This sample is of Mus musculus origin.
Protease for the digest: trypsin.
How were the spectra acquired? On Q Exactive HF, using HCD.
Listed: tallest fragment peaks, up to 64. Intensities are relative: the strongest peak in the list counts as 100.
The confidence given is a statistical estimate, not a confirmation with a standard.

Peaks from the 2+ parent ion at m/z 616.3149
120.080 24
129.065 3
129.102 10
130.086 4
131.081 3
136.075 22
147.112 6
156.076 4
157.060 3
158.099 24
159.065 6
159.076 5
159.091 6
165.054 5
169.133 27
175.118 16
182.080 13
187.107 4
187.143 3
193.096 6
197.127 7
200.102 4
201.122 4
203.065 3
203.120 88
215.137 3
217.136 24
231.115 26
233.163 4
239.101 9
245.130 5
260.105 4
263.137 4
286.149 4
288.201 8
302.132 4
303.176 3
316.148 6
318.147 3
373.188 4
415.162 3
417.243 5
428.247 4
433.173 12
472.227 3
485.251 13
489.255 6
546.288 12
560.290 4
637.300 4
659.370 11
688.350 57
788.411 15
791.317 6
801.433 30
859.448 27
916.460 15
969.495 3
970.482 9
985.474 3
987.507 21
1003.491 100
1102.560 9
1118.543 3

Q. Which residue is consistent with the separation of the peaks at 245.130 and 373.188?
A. The gap equals 128.058 and corresponds to glutamine (Q), which has a residue mass of 128.059.

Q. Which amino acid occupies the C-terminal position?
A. Arginine, symbol R.

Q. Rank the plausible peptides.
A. LMQAEIEELR (99%)

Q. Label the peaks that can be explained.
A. y1 = 175.118, a2 = 217.136, b2 = 245.130, y2 = 288.201, b3 = 373.188, y3 = 417.243, y8-H2O^2 = 485.251, y4 = 546.288, y5 = 659.370, y6 = 788.411, y7 = 859.448, y8-H2O = 969.495, y8-NH3 = 970.482, y8 = 987.507, y9 = 1118.543

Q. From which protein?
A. Myosin-4 (Myh4, Q5SX39), residues 1684 to 1693.

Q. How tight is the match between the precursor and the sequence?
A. m/z calculated: 616.3212. Resulting error: -10.2 ppm.

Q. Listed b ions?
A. b2 and b3.

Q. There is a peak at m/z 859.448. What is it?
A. Peak m/z 859.448 -> y7: the last 7 residues (AEIEELR), charge 1+.